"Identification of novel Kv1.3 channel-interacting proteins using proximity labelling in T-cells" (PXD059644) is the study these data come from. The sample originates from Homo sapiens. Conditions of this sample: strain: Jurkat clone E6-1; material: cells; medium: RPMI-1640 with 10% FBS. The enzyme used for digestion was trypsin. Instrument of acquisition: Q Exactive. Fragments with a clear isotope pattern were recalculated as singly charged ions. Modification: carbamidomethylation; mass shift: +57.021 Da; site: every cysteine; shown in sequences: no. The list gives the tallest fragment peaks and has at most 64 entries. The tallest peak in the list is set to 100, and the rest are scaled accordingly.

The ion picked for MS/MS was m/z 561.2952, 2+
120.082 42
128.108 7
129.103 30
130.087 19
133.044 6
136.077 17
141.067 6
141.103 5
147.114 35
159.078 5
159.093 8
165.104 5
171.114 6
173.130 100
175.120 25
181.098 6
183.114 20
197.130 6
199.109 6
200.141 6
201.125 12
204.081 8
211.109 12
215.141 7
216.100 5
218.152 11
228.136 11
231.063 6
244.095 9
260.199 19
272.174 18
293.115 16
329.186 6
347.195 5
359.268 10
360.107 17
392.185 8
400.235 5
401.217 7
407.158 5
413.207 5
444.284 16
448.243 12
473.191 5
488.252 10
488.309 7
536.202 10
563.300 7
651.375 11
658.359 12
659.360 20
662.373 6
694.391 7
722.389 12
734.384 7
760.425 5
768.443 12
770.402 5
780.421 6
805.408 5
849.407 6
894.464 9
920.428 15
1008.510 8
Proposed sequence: LNNEYEVIK, near certain, 99%
Modifications: none; Error: -0.5 ppm; Explained intensity: 29%; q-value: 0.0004; Source protein: Thyroid receptor-interacting protein 11 (TRIP11, Q15643); Protein positions: 448-456; Species: Homo sapiens; Precursor neutral mass: 1120.576 Da
Annotated peaks: y1-H2O+ = 129.103, y1-NH3+ = 130.087, Imm-Y = 136.077, y1+ = 147.114, a2+ = 200.141, b2-NH3+ = 211.109, b2+ = 228.136, y2+ = 260.199, y3+ = 359.268, int(YEV) = 392.185, int(NEY) = 407.158, y4+ = 488.309, int(NEYE) = 536.202, y5+ = 651.375, y6+ = 780.421, y7+ = 894.464, y8+ = 1008.510